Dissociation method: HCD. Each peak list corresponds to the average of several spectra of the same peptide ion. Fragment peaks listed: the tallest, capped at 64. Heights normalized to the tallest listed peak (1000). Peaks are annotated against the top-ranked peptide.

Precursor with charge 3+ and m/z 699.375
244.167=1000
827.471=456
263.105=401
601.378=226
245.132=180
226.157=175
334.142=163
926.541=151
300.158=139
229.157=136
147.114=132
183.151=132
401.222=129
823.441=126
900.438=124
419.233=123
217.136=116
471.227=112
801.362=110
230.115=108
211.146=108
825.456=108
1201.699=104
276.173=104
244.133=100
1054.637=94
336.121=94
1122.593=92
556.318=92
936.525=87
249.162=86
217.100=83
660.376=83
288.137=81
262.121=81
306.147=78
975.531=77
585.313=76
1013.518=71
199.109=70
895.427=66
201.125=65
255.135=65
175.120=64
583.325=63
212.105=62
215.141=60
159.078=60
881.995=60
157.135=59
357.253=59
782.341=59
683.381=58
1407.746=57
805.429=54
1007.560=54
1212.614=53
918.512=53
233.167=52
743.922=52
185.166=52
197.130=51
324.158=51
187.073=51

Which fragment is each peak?
- y1, 147.114
- y2, 244.167
- y3, 357.253
- y5, 601.378
- y7, 827.471
- y8, 926.541
- y9, 1054.637
- y10, 1201.699
- y13(2+), 743.922
- y14(2+), 825.456
- y15(2+), 881.995
- b2, 263.105
- b3, 334.142
- b7, 782.341
- b8, 895.427
- y2-18, 226.157
- a3, 306.147
- int N(deam)A-28, 159.078
- int IP-28, 183.151
- int N(deam)A, 187.073
- int VP, 197.130
- int IP, 211.146
- int PF-28, 217.136
- int PF, 245.132
- int FK, 276.173
- int N(deam)AL, 300.158
- int PEP, 324.158
- int YGD, 336.121
- int PEPF, 471.227

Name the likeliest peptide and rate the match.
FN(deam)ALYGDIFKVPEPFIPK
Confidence: firm

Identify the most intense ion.
m/z 244.167 represents y2, namely the last 2 residues (PK), charge 1+.

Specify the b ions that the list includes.
b2, b3, b7 and b8.